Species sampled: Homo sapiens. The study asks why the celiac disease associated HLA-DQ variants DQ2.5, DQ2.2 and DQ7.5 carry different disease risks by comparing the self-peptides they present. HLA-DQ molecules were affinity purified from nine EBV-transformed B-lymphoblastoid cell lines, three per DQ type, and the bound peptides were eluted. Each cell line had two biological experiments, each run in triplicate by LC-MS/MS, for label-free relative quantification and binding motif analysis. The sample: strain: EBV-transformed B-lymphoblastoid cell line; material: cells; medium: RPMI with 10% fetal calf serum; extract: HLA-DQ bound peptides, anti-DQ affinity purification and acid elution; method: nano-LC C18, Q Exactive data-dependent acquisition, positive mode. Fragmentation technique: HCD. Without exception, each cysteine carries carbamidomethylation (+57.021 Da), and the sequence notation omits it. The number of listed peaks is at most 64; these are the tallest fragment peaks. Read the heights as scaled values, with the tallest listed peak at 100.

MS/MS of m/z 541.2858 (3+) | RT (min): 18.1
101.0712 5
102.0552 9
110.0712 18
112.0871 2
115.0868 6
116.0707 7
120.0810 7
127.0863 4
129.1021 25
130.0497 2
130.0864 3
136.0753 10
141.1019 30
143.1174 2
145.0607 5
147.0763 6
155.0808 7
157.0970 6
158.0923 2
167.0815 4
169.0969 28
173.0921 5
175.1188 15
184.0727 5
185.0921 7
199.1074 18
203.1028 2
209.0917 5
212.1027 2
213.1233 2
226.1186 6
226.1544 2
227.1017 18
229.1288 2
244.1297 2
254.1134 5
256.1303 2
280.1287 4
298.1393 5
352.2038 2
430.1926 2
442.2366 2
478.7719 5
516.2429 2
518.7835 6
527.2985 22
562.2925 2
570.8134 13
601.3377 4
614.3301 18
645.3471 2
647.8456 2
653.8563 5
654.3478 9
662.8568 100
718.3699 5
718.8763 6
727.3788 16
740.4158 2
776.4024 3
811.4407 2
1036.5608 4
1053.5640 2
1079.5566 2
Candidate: APEPSSPGAARAAAAAAR (high)
Chemical formula: C67H112N24O23 | Precursor mass error: +1.5 ppm | Precursor neutral mass: 1620.836 Da
Peaks accounted for: immonium E at 102.0552 | immonium R-NH3 at 112.0871 | int(PG-CO) at 127.0863 | a2 at 141.1019 | int(PG) at 155.0808 | int(PS-CO) at 157.0970 | y1-NH3 at 158.0923 | int(PS-H2O) at 167.0815 | b2 at 169.0969 | y1 at 175.1188 | int(PS) at 185.0921 | int(PE-CO) at 199.1074 | int(PE-H2O) at 209.0917 | int(PGA) at 226.1186 | int(PE) at 227.1017 | y2-NH3 at 229.1288 | b3-H2O at 280.1287 | b3 at 298.1393 | y5-NH3 at 442.2366 | y11(2+) at 478.7719 | y12-NH3(2+) at 518.7835 | y12(2+) at 527.2985 | y13(2+) at 570.8134 | y7 at 601.3377 | y14(2+) at 614.3301 | y15-H2O(2+) at 653.8563 | y15-NH3(2+) at 654.3478 | y15(2+) at 662.8568 | y16-H2O(2+) at 718.3699 | y16-H2O(2+) M+1 at 718.8763 | y16(2+) at 727.3788 | y8-NH3 at 740.4158 | y12-NH3 at 1036.5608